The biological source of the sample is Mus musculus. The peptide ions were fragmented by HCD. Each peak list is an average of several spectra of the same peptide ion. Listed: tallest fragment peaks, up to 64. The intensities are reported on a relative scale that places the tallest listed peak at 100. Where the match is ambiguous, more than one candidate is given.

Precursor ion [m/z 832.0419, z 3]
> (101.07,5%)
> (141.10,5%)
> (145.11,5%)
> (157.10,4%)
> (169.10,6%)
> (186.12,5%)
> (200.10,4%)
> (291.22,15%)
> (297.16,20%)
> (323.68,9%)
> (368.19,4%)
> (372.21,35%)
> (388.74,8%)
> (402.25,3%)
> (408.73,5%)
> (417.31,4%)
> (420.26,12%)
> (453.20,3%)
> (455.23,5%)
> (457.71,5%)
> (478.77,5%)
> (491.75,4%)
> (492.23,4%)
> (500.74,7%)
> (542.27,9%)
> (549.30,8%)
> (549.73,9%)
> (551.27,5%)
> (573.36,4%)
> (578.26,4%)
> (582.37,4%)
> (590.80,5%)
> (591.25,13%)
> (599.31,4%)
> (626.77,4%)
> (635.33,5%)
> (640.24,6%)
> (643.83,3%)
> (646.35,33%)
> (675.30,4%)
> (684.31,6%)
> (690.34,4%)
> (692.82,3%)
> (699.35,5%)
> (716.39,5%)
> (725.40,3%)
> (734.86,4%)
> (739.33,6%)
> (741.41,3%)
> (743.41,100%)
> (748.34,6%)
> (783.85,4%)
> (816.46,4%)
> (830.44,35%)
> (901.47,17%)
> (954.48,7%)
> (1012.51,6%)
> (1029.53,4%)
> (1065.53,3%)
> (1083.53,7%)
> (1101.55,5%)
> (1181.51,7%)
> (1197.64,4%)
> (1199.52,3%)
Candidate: [+144.1021]-K[+144.1021]SS[+79.9663]QDS[+79.9663]DTPAQASPPEEK[+144.1021] (65%); [+144.1021]-K[+144.1021]S[+79.9663]SQDS[+79.9663]DTPAQASPPEEK[+144.1021] (30%)
Positional isomers that this scan does not fully resolve.
Protein's organism: Mus musculus
Peaks accounted for (top candidate): 291.22 = y(1) | 420.26 = y(2) | 549.30 = y(3) | 646.35 = y(4) | 323.68 = y(4)^2 | 743.41 = y(5) | 372.21 = y(5)^2 | 830.44 = y(6) | 901.47 = y(7) | 1029.53 = y(8) | 599.31 = y(10)^2 | 417.31 = b(1) | 457.71 = b(5)^2 | 402.25 = y(2)-18 | 725.40 = y(5)-18 | 1012.51 = y(8)-17 | 590.80 = y(10)-17^2 | 573.36 = b(3)-98 | 408.73 = b(5)-98^2 | 549.73 = b(7)-98^2 | 1199.52 = b(8)-98 | 640.24 = b(8)-18^2 | 684.31 = b(10)-98^2 | 748.34 = b(11)-98^2 | 141.10 = PA-28 internal | 169.10 = PA internal | 200.10 = AQ internal | 297.16 = PAQ internal | 368.19 = PAQA internal | 453.20 = PPEE internal | 455.23 = PAQAS internal | 101.07 = imm. Q | 145.11 = cleaved tag